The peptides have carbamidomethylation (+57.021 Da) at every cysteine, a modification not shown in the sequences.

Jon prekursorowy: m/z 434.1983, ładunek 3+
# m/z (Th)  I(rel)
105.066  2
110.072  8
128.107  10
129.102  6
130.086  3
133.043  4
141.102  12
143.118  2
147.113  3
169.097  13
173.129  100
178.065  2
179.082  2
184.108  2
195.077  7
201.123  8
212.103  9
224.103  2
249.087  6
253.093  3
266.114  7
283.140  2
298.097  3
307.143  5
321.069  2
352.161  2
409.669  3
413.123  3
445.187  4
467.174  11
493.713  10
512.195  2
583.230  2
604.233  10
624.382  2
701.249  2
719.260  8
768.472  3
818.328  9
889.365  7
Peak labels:
147.113 → y1 +K
307.143 → y2 +C
467.174 → y3 +C
604.233 → y4 +H
719.260 → y5 +D
818.328 → y6 +V
409.669 → y6 2+
889.365 → y7 +A
445.187 → y7 2+
493.713 → y8 2+ +P
201.123 → b2 +SI
129.102 → y1-H2O
130.086 → y1-NH3
701.249 → y5-H2O
173.129 → a2
141.102 → PA-CO internal
169.097 → PA internal
184.108 → NP-CO internal
212.103 → NP internal
253.093 → DH internal
283.140 → NPA internal
298.097 → HC internal
321.069 → CC internal
352.161 → VDH internal
413.123 → DHC internal
512.195 → VDHC internal
110.072 → imm. H
133.043 → imm. C(cam)
First choice: SINPAVDHCCK
Assignment confidence: firm
Modified residues: only the fixed ones; Molecular formula: C52H85N17O18S2; Calculated monoisotopic mass: 1299.5700 Da; Mass error: +2.4 ppm; Explained intensity: 84%; Bonds covered: 9 of 10; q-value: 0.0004; Source protein: Afamin (AFM, F7B3I5); Protein positions: 490-500; Species: Equus caballus; Measured neutral mass: 1299.573 Da; Order not fixed by the main ion series: S1-I2

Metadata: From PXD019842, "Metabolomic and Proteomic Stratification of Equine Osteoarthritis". Species: Equus caballus. The digesting enzyme was trypsin. Spectra from Q Exactive.